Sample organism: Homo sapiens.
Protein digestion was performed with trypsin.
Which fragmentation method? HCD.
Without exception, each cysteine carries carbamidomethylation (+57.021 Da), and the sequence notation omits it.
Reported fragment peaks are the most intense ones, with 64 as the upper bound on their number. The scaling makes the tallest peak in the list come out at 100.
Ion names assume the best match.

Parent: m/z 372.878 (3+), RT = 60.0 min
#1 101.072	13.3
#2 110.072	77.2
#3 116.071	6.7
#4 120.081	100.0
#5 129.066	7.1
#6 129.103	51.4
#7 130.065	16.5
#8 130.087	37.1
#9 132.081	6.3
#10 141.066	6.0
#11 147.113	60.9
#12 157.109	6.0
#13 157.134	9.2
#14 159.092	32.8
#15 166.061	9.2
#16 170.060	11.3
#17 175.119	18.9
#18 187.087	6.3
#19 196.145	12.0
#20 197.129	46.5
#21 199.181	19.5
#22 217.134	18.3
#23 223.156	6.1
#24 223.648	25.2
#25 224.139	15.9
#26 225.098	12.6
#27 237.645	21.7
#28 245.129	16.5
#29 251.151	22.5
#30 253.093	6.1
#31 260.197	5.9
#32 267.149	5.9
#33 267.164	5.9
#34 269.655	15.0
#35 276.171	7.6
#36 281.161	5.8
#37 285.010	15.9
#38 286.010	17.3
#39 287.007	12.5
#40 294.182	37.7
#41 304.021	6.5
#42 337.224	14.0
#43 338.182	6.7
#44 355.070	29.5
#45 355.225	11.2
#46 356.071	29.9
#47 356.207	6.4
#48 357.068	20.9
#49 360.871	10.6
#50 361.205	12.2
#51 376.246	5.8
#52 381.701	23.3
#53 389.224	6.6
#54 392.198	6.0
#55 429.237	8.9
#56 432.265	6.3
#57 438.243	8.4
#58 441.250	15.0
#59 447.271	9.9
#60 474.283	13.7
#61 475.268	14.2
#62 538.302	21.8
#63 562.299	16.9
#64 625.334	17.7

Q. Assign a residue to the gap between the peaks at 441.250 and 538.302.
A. A residue mass of 97.053, that of proline (P), matches the observed gap of 97.052.

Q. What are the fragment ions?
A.
147.113 → y(1)
294.182 → y(2)
441.250 → y(3)
538.302 → y(4)
269.655 → y(4)++
625.334 → y(5)
381.701 → y(6)++
438.243 → y(7)++
129.103 → y(1)-H2O
130.087 → y(1)-NH3
276.171 → y(2)-H2O
429.237 → y(7)-H2O++
224.139 → b(2)-H2O
337.224 → b(3)-H2O
474.283 → b(4)-H2O
475.268 → b(4)-NH3
237.645 → b(4)-H2O++
562.299 → b(5)-NH3
281.161 → b(5)-H2O++
101.072 → a(1)
217.134 → internal PF-CO
223.156 → internal LH-CO
225.098 → internal HS
245.129 → internal PF
251.151 → internal LH
338.182 → internal LHS
392.198 → internal PFF
110.072 → immonium H
120.081 → immonium F

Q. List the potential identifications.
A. QLLHSPFFK
Conf.: 0.99

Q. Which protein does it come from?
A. E3 ubiquitin-protein ligase HERC2 (HERC2, O95714), residues 3840 to 3848.

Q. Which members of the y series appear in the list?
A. y1, y2, y3, y4, y5, y6 and y7.

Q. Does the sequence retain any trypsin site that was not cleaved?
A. Zero missed sites.